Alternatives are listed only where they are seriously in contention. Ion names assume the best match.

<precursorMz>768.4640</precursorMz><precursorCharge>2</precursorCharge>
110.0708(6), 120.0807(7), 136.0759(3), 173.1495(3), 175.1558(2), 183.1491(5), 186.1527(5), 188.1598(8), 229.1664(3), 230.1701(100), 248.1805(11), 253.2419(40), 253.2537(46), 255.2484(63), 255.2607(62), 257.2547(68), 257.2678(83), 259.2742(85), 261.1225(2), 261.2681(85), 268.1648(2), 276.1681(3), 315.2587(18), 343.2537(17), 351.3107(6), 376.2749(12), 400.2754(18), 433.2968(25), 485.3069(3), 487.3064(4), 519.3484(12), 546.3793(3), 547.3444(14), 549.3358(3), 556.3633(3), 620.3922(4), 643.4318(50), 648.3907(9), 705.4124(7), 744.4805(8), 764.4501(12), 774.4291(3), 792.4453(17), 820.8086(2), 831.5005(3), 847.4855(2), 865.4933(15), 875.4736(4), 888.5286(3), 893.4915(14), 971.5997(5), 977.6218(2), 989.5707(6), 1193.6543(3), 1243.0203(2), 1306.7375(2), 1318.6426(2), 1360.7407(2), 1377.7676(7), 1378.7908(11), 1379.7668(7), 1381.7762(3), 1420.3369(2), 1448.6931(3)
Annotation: 376.2749 = y1 +K[TMT6plex], 433.2968 = y2 +G, 546.3793 = y3 +I, 643.4318 = y4 +P, 744.4805 = y5 +T, 888.5286 = y7 +GS, 343.2537 = b1 +[TMT6plex]-L, 400.2754 = b2 +G, 547.3444 = b3 +F, 648.3907 = b4 +T, 705.4124 = b5 +G, 792.4453 = b6 +S, 893.4915 = b7 +T, 774.4291 = b6-H2O, 875.4736 = b7-H2O, 315.2587 = a1, 519.3484 = a3, 620.3922 = a4, 764.4501 = a6, 865.4933 = a7, 268.1648 = int PIG, 120.0807 = immonium F, 230.1701 = whole tag
Best candidate: [TMT6plex]-LGFTGSTPIGK[TMT6plex] - firm
Chemical formula: C65[13C]8H120N14[15N]2O19
Precursor error: +0.6 ppm
Matched intensity: 36%
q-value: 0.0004
From protein: Formyltetrahydrofolate dehydrogenase (MGAL_10B056809, A0A8B6EE15)
Location: 69-79
Precursor neutral mass: 1534.913 Da
Residues the ladder does not order: none

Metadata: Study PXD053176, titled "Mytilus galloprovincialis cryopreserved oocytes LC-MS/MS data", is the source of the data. The origin of the sample is Mytilus galloprovincialis. Protein extraction, acetone precipitation, TCEP reduction, iodoacetamide alkylation, trypsin digestion, TMT10plex labelling, multiplexing and pre-fractionation into 8 fractions; LC-ESI-MS/MS on an LTQ Orbitrap Elite. Conditions of this sample: material: oocytes; multiplexed conditions: seawater control, DMSO 1.5 M, ethylene glycol 1.5 M, each cryoprotectant with flash freezing or monitored slow freezing; fraction: 8. The sample was digested using trypsin. Recorded on LTQ Orbitrap Elite.